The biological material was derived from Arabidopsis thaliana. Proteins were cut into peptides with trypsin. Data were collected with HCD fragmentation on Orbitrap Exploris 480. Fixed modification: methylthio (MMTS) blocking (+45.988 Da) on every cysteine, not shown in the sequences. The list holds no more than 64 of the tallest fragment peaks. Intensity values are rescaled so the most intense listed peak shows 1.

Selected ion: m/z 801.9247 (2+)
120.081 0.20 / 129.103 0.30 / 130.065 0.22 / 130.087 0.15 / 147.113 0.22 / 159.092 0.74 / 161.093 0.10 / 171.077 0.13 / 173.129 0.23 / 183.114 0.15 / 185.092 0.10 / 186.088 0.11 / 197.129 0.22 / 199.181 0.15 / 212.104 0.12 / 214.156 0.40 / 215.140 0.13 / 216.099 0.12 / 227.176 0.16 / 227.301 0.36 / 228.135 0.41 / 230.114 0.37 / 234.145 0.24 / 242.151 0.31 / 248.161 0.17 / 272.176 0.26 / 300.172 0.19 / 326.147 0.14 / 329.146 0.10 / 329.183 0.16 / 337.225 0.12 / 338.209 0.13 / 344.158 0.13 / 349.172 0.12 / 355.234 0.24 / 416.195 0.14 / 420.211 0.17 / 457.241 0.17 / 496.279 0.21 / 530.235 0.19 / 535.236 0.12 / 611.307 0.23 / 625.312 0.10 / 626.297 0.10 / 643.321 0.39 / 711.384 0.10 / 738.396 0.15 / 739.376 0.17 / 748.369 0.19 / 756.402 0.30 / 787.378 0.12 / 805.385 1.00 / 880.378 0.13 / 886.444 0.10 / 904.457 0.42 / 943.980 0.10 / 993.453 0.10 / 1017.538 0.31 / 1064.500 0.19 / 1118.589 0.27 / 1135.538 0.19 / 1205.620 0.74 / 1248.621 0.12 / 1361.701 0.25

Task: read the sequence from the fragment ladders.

Neutral mass 1601.835 Da (precursor m/z 801.9247, 2+).

The y series goes from the C-terminus, and its starting value is water plus a proton (19.018):
y1 147.113: +128.095 = K
y2 234.145: +87.032 = S
y3 349.172: +115.027 = a gap consistent with D
y4 420.211: +71.039 = A
y5 535.236: +115.025 = D
y? 880.378: +345.142 = an open gap
y? 993.453: +113.075 = L/I
y? 1064.500: +71.047 = A
y? 1135.538: +71.038 = A
y? 1248.621: +113.083 = L/I
y? 1361.701: +113.080 = L/I
How far from the last y ion to MH+? 241.14 = possibly L/I + Q (order not shown)

The b series is read from the N-terminus and starts from a proton (1.007):
b2 242.151: +241.144 = possibly L/I + Q (order not shown)
b3 355.234: +113.083 = L/I

Result: <gap 241.144>LLAAL<gap 345.142>DA<gap 115.027>SK, incomplete where a mass is shown. Each L may be isoleucine.

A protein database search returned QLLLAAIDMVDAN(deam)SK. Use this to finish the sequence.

241.144 Da is QL, whose residues add up to 241.143.
345.142 Da is DMV, whose residues add up to 345.136.
115.027 Da is N(deam), whose residues add up to 115.027.
The peptide's calculated mass is 1601.833 Da.

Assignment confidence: confident, 98%
Annotation: y1-H2O+ at 129.103, y1-NH3+ at 130.087, y1+ at 147.113, a2+ at 214.156, y2+ at 234.145, b2+ at 242.151, b3-H2O+ at 337.225, b3-NH3+ at 338.209, y3+ at 349.172, b3+ at 355.234, y4+ at 420.211, y5+ at 535.236, y8+ at 880.378, y9+ at 993.453, y10+ at 1064.500, y11+ at 1135.538, y12+ at 1248.621, y13+ at 1361.701